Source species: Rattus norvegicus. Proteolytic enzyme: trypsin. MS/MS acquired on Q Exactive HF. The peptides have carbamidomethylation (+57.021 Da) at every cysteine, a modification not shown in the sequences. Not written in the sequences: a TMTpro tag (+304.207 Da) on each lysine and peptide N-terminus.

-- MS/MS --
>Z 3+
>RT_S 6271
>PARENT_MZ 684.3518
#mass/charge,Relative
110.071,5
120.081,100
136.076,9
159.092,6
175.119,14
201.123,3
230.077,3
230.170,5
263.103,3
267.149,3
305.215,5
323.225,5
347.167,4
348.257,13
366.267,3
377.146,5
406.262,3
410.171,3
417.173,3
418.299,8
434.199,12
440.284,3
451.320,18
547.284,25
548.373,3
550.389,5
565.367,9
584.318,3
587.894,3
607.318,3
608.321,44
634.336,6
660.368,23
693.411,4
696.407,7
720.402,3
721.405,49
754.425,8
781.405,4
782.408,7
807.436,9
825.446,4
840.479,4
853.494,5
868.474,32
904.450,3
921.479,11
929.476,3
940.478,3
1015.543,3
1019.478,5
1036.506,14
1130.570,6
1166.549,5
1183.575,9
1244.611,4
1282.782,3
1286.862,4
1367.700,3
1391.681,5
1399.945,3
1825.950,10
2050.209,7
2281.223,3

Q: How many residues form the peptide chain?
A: It contains 15 residues.

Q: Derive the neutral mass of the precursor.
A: Using (m/z − 1.00728) × 3, the mass is 2050.034 Da.

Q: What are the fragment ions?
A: 175.12 is y1 +R | 347.17 is y3 +GD | 434.20 is y4 +S | 547.28 is y5 +I | 660.37 is y6 +I | 807.44 is y7 +F | 921.48 is y8 +N | 1036.51 is y9 +D | 1183.58 is y10 +F | 406.26 is b1 +T | 608.32 is b3 +SD | 721.41 is b4 +I | 868.47 is b5 +F | 1015.54 is b6 +F | 1130.57 is b7 +D | 1244.61 is b8 +N | 1391.68 is b9 +F | 417.17 is y4-17 | 904.45 is y8-17 | 1019.48 is y9-17 | 1166.55 is y10-17 | 693.41 is a4 | 840.48 is a5 | 201.12 is int IS | 230.08 is int DN | 263.10 is int FD | 377.15 is int FDN | 410.17 is int FFD | 120.08 is imm F | 305.22 is cleaved tag

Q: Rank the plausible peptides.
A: {"TSDIFFDNFIISGDR": "99%"}

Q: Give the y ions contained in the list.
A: y1, y3, y4, y5, y6, y7, y8, y9 and y10.